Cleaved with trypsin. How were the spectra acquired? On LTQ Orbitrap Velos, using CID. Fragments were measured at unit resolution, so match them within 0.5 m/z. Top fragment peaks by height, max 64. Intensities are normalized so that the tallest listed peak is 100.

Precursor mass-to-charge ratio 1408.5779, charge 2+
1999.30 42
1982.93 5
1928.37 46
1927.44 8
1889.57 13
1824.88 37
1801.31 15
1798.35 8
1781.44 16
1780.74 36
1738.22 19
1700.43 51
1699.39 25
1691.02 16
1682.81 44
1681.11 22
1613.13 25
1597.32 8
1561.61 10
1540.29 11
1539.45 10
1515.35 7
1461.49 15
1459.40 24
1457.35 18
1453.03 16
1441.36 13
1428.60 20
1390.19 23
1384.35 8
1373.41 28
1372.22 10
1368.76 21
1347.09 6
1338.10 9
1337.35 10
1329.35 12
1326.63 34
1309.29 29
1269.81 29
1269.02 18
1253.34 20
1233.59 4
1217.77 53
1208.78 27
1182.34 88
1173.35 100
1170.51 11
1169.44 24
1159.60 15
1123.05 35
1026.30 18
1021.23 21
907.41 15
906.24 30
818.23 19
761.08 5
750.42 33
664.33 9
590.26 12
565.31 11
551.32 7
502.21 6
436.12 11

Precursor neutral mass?
First m/z − 1.00728, then × 2: 2815.141 Da.

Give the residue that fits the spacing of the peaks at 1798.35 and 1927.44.
A residue mass of 129.04, that of glutamate (E), matches the observed gap of 129.09.

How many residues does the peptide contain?
A total of 27 residues.

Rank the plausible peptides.
1. (pyro)-QAEAAPAPVAEVC(cam)SDSDNDGVC(cam)DNVDK (confidence 99%)

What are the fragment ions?
436.12 = b5-H2O | 551.32 = b6 | 590.26 = y5 | 750.42 = y6 | 761.08 = y14-H2O^2+ | 818.23 = b9 | 906.24 = y8 | 907.41 = y8 iso1 | 1021.23 = y9 | 1182.34 = y22^2+ | 1217.77 = y23^2+ | 1253.34 = y24^2+ | 1337.35 = y12 | 1461.49 = b15-H2O | 1539.45 = y14 | 1540.29 = y14 iso1 | 1699.39 = y15 | 1781.44 = y16-NH3 | 1798.35 = y16 | 1927.44 = y17

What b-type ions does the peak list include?
b6 and b9.

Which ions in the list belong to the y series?
y5, y6, y8, y9, y12, y14, y15, y16, y17, y22, y23 and y24.

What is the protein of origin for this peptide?
Outer membrane porin F (oprF, Q88L46), residues 182 to 208.